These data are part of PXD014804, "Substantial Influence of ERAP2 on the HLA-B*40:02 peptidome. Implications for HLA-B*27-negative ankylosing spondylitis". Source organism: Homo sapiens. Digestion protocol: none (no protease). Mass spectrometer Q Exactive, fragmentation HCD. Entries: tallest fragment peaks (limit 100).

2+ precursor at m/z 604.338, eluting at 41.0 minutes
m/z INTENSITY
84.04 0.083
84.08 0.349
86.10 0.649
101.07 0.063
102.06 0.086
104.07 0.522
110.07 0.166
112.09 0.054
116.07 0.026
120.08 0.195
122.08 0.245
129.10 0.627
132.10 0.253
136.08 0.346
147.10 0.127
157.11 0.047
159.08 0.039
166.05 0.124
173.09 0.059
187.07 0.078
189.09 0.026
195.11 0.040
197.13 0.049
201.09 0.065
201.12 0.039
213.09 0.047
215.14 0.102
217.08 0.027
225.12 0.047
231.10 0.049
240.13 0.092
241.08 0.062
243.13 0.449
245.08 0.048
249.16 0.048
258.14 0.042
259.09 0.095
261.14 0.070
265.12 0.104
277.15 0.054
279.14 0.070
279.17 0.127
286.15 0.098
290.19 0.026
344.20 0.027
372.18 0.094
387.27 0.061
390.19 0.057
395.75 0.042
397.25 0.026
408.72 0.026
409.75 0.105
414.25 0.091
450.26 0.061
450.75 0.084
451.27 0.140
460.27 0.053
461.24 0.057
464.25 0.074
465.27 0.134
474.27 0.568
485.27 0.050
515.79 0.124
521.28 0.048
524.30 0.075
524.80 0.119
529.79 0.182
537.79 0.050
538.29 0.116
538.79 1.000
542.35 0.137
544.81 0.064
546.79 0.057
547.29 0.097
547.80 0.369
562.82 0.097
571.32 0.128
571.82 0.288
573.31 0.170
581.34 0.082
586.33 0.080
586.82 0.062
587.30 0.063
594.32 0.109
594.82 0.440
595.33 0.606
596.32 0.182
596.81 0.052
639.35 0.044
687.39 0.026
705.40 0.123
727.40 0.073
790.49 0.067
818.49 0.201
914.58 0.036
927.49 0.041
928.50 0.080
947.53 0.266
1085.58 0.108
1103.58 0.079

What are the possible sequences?
  REKKYLEEL	high

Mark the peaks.
y1 = 132.10; y2 = 261.14; y3 = 390.19; b2 = 286.15; b3 = 414.25; b5 = 705.40; b6 = 818.49; b6²⁺ = 409.75; b7 = 947.53; b7²⁺ = 474.27; b8²⁺ = 538.79; y2-H2O = 243.13; y3-H2O = 372.18; y4-H2O = 485.27; b5-H2O = 687.39; b5-H2O²⁺ = 344.20; b7-H2O²⁺ = 465.27; b8-H2O²⁺ = 529.79; a6 = 790.49; prec-H2O²⁺ = 595.33; internal-EE-CO = 231.10; internal-EK-H2O = 240.13; internal-EE-H2O = 241.08; internal-YL-CO = 249.16; internal-EK = 258.14; internal-EE = 259.09; internal-YL = 277.15; imm. E-H2O = 84.04; imm. K-NH3 = 84.08; imm. L/I = 86.10; imm. E = 102.06; imm. R-NH3 = 112.09; imm. Y = 136.08